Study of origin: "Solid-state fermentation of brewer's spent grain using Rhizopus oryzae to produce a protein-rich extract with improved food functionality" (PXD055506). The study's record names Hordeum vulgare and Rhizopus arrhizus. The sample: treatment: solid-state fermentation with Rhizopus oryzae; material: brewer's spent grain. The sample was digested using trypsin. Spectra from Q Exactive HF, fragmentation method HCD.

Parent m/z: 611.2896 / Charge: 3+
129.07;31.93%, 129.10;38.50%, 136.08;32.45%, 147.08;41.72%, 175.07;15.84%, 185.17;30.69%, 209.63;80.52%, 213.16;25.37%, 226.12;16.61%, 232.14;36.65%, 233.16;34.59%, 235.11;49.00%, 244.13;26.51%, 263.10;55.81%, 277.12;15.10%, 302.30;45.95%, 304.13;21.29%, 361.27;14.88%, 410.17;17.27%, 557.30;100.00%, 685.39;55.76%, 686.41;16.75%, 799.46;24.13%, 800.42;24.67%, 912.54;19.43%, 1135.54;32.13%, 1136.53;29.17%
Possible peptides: {"SSFDFIDGYDKPVEGR": 0.90}
Theoretical neutral mass: 1830.8424 Da
Precursor mass error: +2.5 ppm
Intensity explained: 39%
Backbone bonds with an ion: 6 of 15
Matched peaks: {"232.14": "y2", "557.30": "y5", "685.39": "y6", "800.42": "y7", "1135.54": "y10", "175.07": "b2", "304.13": "b3-18", "147.08": "a2", "136.08": "Imm-Y"}